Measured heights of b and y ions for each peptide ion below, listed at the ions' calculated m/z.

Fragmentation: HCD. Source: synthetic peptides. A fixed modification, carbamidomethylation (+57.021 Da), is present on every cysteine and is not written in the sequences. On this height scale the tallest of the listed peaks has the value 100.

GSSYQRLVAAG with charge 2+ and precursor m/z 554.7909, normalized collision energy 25
145.0608(5.0) (b2)
147.0764(58.0) (y2)
218.1135(58.0) (y3)
317.1819(8.0) (y4)
395.1561(2.0) (b4)
396.7036(13.0) (b7^2)
439.2481(5.0) (y8^2)
446.2378(24.0) (b8^2)
481.7563(49.0) (b9^2)
482.7642(4.0) (y9^2)
517.2749(37.0) (b10^2)
586.3671(13.0) (y6)
679.3158(12.0) (b6)
714.4257(23.0) (y7)
792.3999(24.0) (b7)
877.4890(13.0) (y8)
891.4683(100.0) (b8)
962.5054(71.0) (b9)
964.5211(10.0) (y9)

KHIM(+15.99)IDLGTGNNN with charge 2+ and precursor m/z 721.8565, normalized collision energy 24
133.0608(10.0) (y1)
247.1037(40.0) (y2)
266.1612(15.0) (b2)
361.1466(11.0) (y3)
379.2452(23.0) (b3)
418.1681(17.0) (y4)
513.2761(3.0) (b9^2)
519.2158(16.0) (y5)
526.2806(15.0) (b4)
541.7868(6.0) (b10^2)
576.2372(34.0) (y6)
598.8082(30.0) (b11^2)
639.3647(44.0) (b5)
655.8297(100.0) (b12^2)
689.3213(25.0) (y7)
754.3916(37.0) (b6)
804.3483(14.0) (y8)
867.4757(54.0) (b7)
917.4323(7.0) (y9)
924.4971(24.0) (b8)
1025.5448(31.0) (b9)
1082.5663(15.0) (b10)
1177.5518(3.0) (y11)
1196.6093(27.0) (b11)

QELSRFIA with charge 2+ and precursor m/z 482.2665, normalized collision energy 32
203.1390(8.0) (y2)
258.1085(13.0) (b2)
353.7159(6.0) (y6^2)
381.2007(6.0) (b6^2)
437.7427(11.0) (b7^2)
506.3085(11.0) (y4)
593.3406(59.0) (y5)
614.3256(10.0) (b5)
706.4246(100.0) (y6)
761.3940(8.0) (b6)
835.4672(17.0) (y7)

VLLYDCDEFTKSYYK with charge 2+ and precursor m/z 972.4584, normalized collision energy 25
147.1128(8.0) (y1)
213.1598(33.0) (b2)
310.1761(17.0) (y2)
326.2438(30.0) (b3)
473.2395(6.0) (y3)
489.3072(5.0) (b4)
560.2715(15.0) (y4)
604.3341(8.0) (b5)
670.7950(5.0) (y10^2)
688.3665(8.0) (y5)
728.3085(10.0) (y11^2)
736.3423(2.0) (b12^2)
789.4141(8.0) (y6)
809.8401(50.0) (y12^2)
866.3821(100.0) (y13^2)
879.3917(7.0) (b7)
922.9242(24.0) (y14^2)
936.4825(8.0) (y7)
1008.4343(3.0) (b8)
1065.5251(11.0) (y8)
1180.5521(6.0) (y9)
1256.5504(2.0) (b10)
1340.5828(14.0) (y10)
1384.6454(2.0) (b11)
1455.6096(19.0) (y11)
1471.6774(1.0) (b12)
1618.6730(12.0) (y12)
1731.7571(4.0) (y13)

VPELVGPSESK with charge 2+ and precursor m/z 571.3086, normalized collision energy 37
147.1128(9.0) (y1)
197.1284(18.0) (b2)
234.1448(28.0) (y2)
326.1711(19.0) (b3)
363.1874(7.0) (y3)
439.2551(18.0) (b4)
450.2195(5.0) (y4)
521.7744(17.0) (y10^2)
538.3235(2.0) (b5)
547.2722(32.0) (y5)
604.2937(100.0) (y6)
703.3621(48.0) (y7)
816.4462(39.0) (y8)
945.4888(24.0) (y9)
1042.5415(7.0) (y10)

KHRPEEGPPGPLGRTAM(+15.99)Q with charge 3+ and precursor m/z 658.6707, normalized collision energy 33
147.0764(25.0) (y1)
266.1612(4.0) (b2)
294.1118(6.0) (y2)
324.6824(3.0) (b5^2)
389.2037(3.0) (b6^2)
417.7145(27.0) (b7^2)
422.2623(12.0) (b3)
445.2317(20.0) (y8^2)
466.2408(100.0) (b8^2)
514.7672(21.0) (b9^2)
522.2687(9.0) (y10^2)
543.2780(31.0) (b10^2)
570.7952(26.0) (y11^2)
591.8044(5.0) (b11^2)
599.3058(2.0) (y12^2)
622.2977(1.0) (y5)
648.3576(10.0) (b5)
679.3192(16.0) (y6)
776.8749(4.0) (y15^2)
777.4002(10.0) (b6)
792.4033(11.0) (y7)
834.4217(40.0) (b7)
840.9501(4.0) (b16^2)
854.9254(10.0) (y16^2)
889.4560(24.0) (y8)
914.4678(6.0) (b17^2)
923.4548(17.0) (y17^2)
931.4744(5.0) (b8)
946.4775(21.0) (y9)
1043.5303(36.0) (y10)
1085.5487(9.0) (b10)
1197.6045(1.0) (y12)

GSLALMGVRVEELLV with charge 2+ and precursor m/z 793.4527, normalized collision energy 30
118.0863(7.0) (y1)
231.1703(64.0) (y2)
258.1448(32.0) (b3)
329.1819(65.0) (b4)
344.2544(4.0) (y3)
442.2660(30.0) (b5)
443.2524(12.0) (b9^2)
492.7866(3.0) (b10^2)
557.3079(10.0) (b11^2)
573.3065(18.0) (b6)
621.8292(29.0) (b12^2)
630.3279(3.0) (b7)
664.8840(3.0) (y12^2)
678.3712(6.0) (b13^2)
729.3964(7.0) (b8)
857.5091(20.0) (y7)
885.4975(18.0) (b9)
956.5775(15.0) (y8)
984.5659(12.0) (b10)
1013.5990(65.0) (y9)
1113.6085(21.0) (b11)
1144.6394(58.0) (y10)
1242.6511(100.0) (b12)
1257.7235(25.0) (y11)
1328.7606(17.0) (y12)
1355.7351(92.0) (b13)
1468.8192(6.0) (b14)